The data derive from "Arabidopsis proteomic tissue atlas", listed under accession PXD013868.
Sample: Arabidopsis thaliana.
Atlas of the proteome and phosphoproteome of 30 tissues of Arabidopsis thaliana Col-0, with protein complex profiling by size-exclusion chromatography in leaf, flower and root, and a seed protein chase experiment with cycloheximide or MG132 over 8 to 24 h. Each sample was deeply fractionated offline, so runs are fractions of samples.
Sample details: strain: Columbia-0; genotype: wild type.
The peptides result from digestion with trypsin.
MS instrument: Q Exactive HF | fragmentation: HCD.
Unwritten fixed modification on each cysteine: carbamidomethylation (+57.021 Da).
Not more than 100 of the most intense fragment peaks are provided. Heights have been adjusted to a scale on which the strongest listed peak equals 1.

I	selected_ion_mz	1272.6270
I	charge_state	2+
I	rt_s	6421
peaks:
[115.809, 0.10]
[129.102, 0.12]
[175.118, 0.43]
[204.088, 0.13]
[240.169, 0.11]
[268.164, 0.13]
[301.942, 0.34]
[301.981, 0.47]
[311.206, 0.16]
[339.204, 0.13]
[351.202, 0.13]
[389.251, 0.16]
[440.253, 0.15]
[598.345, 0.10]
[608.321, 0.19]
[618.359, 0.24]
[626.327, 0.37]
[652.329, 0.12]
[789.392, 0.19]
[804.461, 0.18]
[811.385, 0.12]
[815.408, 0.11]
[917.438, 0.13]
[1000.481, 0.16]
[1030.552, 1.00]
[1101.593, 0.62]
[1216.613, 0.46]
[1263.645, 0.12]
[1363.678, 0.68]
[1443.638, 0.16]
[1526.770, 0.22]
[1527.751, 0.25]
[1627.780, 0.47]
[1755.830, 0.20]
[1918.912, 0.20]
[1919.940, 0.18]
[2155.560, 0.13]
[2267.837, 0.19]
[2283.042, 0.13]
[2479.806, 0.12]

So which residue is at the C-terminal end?
R, that is, arginine.

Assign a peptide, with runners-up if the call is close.
APGLTWYQTYFDAPESVSAATIR, 0.99

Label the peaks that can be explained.
175.118	y1
389.251	y3
618.359	y6
804.461	y8
1030.552	y10
1101.593	y11
1216.613	y12
1363.678	y13
1526.770	y14
1627.780	y15
1755.830	y16
1918.912	y17
339.204	b4
440.253	b5
626.327	b6
789.392	b7
917.438	b8
1443.638	b12
608.321	b6-H2O
1000.481	b9-H2O
311.206	a4
268.164	internal-PGL

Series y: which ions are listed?
y1, y3, y6, y8, y10, y11, y12, y13, y14, y15, y16 and y17.

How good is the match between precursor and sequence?
Calculation gives m/z 1272.6239, hence an error of +2.4 ppm.

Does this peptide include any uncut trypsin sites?
Zero missed sites.